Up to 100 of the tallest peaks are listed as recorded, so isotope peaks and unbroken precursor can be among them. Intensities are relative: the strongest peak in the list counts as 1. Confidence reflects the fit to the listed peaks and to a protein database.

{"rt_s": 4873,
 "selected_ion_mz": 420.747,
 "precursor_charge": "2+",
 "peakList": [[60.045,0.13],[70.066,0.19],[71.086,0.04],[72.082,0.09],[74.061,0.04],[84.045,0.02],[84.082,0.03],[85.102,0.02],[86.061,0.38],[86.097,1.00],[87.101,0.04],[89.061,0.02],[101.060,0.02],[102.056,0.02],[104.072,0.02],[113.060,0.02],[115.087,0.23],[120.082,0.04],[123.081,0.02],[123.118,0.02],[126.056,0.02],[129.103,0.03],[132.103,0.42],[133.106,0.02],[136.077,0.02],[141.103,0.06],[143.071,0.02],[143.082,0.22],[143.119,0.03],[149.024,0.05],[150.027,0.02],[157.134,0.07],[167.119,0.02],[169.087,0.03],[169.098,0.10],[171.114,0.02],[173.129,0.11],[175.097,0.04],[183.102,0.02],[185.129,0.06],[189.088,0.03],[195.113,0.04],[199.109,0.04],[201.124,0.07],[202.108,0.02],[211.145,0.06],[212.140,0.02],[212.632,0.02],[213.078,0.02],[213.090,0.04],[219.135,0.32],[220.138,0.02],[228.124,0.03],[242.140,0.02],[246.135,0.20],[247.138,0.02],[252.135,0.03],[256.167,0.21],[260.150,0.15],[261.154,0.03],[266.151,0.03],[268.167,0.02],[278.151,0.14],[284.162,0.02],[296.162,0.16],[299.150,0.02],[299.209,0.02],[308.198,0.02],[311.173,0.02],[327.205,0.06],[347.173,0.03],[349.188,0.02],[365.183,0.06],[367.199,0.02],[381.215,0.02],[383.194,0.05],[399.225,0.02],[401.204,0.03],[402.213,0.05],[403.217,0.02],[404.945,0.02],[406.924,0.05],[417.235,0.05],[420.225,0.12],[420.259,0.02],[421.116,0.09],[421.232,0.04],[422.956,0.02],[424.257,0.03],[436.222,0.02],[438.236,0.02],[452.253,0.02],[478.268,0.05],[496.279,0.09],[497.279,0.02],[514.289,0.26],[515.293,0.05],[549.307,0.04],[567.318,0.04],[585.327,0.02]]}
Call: AAIAPPTSL
Confidence: almost certain
Molecular formula: C38H65N9O12
Calculated monoisotopic mass: 839.4753 Da
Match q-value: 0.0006
Observed mass: 839.479 Da
Order not shown by the fragments: P6-T7
Ion assignments:
immonium L/I 86.097
y1 132.103
y2 219.135
y5 514.289
a2 115.087
b2 143.082
b3 256.167
immonium P 70.066
internal-PPT 296.162
internal-PPT-H2O 278.151
immonium S 60.045
internal-AP 169.098
y5-H2O 496.279
y2-H2O 201.124
internal-AI-CO 157.134
internal-AI 185.129
internal-AP-CO 141.103
b4 327.205
y4 417.235
internal-PPTS 383.194
y5 M+1 515.293
internal-PT 199.109
internal-PP 195.113
immonium T 74.061
y6-H2O 567.318
immonium L/I M+1 87.101
b5 424.257
internal-TS 189.088
internal-APP 266.151
internal-PT-CO 171.114
y2 M+1 220.138
internal-APPT 367.199
a4 299.209
internal-PP-CO 167.119
y1 M+1 133.106
y4-H2O 399.225
y5-H2O M+1 497.279
y6 585.327

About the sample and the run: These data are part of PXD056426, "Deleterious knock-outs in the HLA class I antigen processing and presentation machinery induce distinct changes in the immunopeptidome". Source organism: Homo sapiens. Recorded for this sample: strain: HAP1; material: cultured cells; extract: HLA class I immunopeptides (W6/32 immunoprecipitation). Peptides analyzed as is, no protease digest. Precursors were fragmented using HCD; instrument: Q Exactive HF.